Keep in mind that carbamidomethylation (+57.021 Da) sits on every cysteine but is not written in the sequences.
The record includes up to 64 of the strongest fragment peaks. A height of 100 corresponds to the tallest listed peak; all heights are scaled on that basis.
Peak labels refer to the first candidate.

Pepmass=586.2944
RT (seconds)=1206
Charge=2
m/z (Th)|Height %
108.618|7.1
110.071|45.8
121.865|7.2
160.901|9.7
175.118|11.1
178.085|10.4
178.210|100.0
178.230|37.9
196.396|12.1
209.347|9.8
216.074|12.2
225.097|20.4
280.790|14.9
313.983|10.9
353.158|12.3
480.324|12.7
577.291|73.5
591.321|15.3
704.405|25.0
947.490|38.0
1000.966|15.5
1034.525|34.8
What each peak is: y_1 +R 175.12, y_4 +SSK(+114.04) 591.32, y_5 +L 704.41, y_7 +QD 947.49, y_8 +S 1034.53, b_2 +HS 225.10, b_3 +Q 353.16, p-18(2+) 577.29, H immonium 110.07
Best match: HSQDLSSK(+114.04)R
How sure: almost certain, 99%
Competing matches: none
Monoisotopic mass: 1170.5741 Da
Mass error: +0.1 ppm
Share of listed intensity explained: 51%
Cleavages seen: 6 of 8
Organism: Homo sapiens
Observed mass: 1170.574 Da

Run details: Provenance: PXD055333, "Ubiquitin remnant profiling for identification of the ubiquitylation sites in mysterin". Sample origin: Homo sapiens. Conditions of this sample: strain: HEK293T; material: cells; genotype: mysterin wild type overexpression; extract: K-ε-GG ubiquitin remnant peptide enrichment. Digestion was done with trypsin. Precursors were fragmented using HCD; instrument: Orbitrap Fusion Lumos.